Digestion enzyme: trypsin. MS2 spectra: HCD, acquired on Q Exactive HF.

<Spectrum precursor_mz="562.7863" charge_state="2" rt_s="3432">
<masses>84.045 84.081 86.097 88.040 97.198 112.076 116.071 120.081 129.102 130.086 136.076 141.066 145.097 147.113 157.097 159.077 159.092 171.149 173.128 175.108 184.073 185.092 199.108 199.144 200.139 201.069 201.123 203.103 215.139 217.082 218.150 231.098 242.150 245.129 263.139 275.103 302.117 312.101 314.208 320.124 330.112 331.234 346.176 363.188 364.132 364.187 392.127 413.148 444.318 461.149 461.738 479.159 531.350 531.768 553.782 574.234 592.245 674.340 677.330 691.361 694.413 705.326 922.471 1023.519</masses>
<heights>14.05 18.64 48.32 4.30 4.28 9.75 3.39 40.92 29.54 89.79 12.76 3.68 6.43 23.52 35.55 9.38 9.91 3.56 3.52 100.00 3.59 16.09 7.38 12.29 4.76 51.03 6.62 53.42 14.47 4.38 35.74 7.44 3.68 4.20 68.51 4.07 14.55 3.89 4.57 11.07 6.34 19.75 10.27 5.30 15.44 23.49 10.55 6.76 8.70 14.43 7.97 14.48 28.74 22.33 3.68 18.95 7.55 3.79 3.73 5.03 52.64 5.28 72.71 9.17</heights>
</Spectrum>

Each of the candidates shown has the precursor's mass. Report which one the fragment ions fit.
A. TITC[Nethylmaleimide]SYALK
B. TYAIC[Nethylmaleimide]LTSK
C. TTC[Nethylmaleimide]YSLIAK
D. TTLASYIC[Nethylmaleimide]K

The answer is C. b and y ions matched in the spectrum: 4 for A, 2 for B, 10 for C and 5 for D.

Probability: 99%
Explained peaks:
147.113 y(1)+
218.150 y(2)+
331.234 y(3)+
444.318 y(4)+
531.350 y(5)+
694.413 y(6)+
922.471 y(7)+
461.738 y(7)++
1023.519 y(8)+
203.103 b(2)+
129.102 y(1)-H2O+
130.086 y(1)-NH3+
200.139 y(2)-H2O+
201.123 y(2)-NH3+
314.208 y(3)-NH3+
185.092 b(2)-H2O+
413.148 b(3)-H2O+
175.108 a(2)+
553.782 precursor-H2O++
302.117 TC[Nethylmaleimide]-CO internal
312.101 TC[Nethylmaleimide]-H2O internal
330.112 TC[Nethylmaleimide] internal
346.176 YSL-H2O internal
364.132 C[Nethylmaleimide]Y-CO internal
364.187 YSL internal
392.127 C[Nethylmaleimide]Y internal
461.149 C[Nethylmaleimide]YS-H2O internal
479.159 C[Nethylmaleimide]YS internal
592.245 C[Nethylmaleimide]YSL internal
84.081 immonium K-NH3
86.097 immonium L/I
136.076 immonium Y